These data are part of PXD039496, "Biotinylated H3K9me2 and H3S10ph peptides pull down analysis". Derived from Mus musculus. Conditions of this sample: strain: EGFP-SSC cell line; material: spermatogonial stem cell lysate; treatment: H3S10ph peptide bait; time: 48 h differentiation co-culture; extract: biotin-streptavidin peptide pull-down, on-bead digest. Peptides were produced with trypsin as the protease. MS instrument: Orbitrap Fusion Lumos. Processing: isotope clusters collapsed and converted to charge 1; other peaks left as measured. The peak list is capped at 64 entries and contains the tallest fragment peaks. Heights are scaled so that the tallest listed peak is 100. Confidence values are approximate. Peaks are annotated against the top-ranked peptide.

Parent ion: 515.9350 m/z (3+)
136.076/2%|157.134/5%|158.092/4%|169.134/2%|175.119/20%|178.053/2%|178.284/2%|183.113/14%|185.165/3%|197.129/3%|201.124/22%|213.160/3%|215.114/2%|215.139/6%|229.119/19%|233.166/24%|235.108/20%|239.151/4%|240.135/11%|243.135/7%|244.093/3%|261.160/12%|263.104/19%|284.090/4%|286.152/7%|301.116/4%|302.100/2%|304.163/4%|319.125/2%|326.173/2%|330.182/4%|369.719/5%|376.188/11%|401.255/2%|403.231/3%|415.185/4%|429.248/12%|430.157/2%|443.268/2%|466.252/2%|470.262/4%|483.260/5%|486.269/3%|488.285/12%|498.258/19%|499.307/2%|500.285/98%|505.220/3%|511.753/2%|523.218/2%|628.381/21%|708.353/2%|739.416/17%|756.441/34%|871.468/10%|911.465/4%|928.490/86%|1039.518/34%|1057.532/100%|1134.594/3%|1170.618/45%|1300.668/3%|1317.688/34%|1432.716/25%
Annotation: 175.119 = y1; 304.163 = y2; 403.231 = y3; 500.285 = y4; 628.381 = y5; 756.441 = y6; 871.468 = y7; 928.490 = y8; 1057.532 = y9; 1170.618 = y10; 1317.688 = y11; 1432.716 = y12; 229.119 = b2; 376.188 = b3; 158.092 = y1-NH3; 286.152 = y2-H2O; 483.260 = y4-NH3; 739.416 = y6-NH3; 369.719 = y6-H2O²⁺; 911.465 = y8-NH3; 1039.518 = y9-H2O; 1300.668 = y11-NH3; 708.353 = y12-NH3²⁺; 201.124 = a2; 169.134 = int. PV-CO; 197.129 = int. PV; 215.139 = int. LE-CO; 233.166 = int. FL-CO; 235.108 = int. DF-CO; 243.135 = int. LE; 244.093 = int. DQ; 261.160 = int. FL; 263.104 = int. DF; 284.090 = int. EGD-H2O; 301.116 = int. GDQ; 302.100 = int. EGD; 326.173 = int. PVE; 415.185 = int. LEGD; 430.157 = int. EGDQ
Best match: LDFLEGDQKPVER [firm]
PTMs: none | Formula: C68H108N18O23 | Theoretical neutral mass: 1544.7835 Da | Share of listed intensity explained: 85% | Bonds covered: 12 of 12 | Protein match: Probable rRNA-processing protein EBP2 (Ebna1bp2, Q9D903) | Residues: 210-222 | Precursor neutral mass: 1544.783 Da | Order taken from the database: none